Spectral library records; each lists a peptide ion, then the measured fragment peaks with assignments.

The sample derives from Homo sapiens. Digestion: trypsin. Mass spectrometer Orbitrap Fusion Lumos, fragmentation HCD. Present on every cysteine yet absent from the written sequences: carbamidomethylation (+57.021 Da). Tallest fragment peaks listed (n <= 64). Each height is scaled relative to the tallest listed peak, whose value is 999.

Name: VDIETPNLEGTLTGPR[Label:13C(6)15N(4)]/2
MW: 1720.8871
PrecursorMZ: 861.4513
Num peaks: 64
120.080 34
129.102 37
136.075 57
143.117 45
159.092 21
175.120 21
185.127 33 y1
195.076 20
197.128 30 internal TL-H2O
201.123 65 internal DI-CO
212.102 36 internal PN
213.087 26
215.102 53 b2
215.138 22 internal TL
228.134 26 internal NL
229.118 31 internal DI
243.134 66 internal IE
272.171 83
316.152 21
328.187 64 b3
339.202 30 y3
344.182 30 internal IET
427.186 28
429.234 38 a4
440.250 21 y4
441.200 24
445.196 37
454.235 19
457.231 51 b4
459.212 25 internal DIET
540.271 34 b5-H2O
558.280 37 b5
560.281 36
579.339 29
582.818 90 y11^2
624.336 41 y12-H2O^2
633.341 58 y12^2
659.356 21
711.404 163 y7
808.400 21
840.446 153 y8
843.421 21
852.435 42
886.435 25
953.531 84 y9
992.473 19
1007.488 22
1027.541 19
1042.581 22
1050.541 28 y10-NH3
1067.570 68 y10
1124.589 38
1125.606 54
1131.568 38
1146.602 43
1163.626 81
1164.628 999 y11
1181.576 25
1221.650 24
1265.676 237 y12
1394.720 117 y13
1395.706 37
1449.682 56
1450.687 64
Est. probability: 0.99